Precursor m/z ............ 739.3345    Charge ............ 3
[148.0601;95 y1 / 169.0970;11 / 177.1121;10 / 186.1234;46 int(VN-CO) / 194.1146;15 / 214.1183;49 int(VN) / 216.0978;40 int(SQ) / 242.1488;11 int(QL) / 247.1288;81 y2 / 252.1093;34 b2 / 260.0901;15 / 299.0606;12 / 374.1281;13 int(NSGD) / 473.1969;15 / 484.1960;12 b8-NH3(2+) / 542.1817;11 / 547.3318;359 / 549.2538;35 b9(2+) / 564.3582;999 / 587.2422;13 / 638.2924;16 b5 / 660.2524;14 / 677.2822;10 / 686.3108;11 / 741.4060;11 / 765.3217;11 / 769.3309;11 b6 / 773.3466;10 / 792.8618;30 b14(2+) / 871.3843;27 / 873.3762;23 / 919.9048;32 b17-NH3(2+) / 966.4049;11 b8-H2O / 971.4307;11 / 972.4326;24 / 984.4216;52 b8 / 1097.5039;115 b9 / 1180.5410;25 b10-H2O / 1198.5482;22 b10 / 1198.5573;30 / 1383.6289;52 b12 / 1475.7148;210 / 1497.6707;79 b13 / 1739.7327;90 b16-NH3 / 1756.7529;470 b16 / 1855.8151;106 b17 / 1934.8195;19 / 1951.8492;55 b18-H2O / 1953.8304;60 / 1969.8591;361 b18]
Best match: NHKEEMSQLTGQNSGDVNVE (0.99)
Modified residues: none
Formula: C88H142N28O37S
Calculated mass: 2214.9811 Da
Cleavages seen: 13 of 19
Species: Homo sapiens
Termini: one end was not made by the enzyme
Residues whose order the peaks leave open: N1-H2, K3-E5, S7-Q8, G11-Q12, G15-D16

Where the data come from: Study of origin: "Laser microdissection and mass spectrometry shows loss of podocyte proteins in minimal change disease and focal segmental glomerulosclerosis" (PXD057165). organism=Homo sapiens. FFPE kidney sections on PEN slides, deparaffinized; glomeruli laser-microdissected; proteins extracted by heating at 98°C in Tris/zwittergent, reduced with TCEP, alkylated with iodoacetamide, digested with trypsin/LysC; label-free LC-MS/MS on Q Exactive. Sample conditions: material: kidney glomeruli (laser-microdissected, FFPE biopsy); clinical group: control (time zero kidney transplant). Peptides were produced with trypsin as the protease. Instrument used: Q Exactive.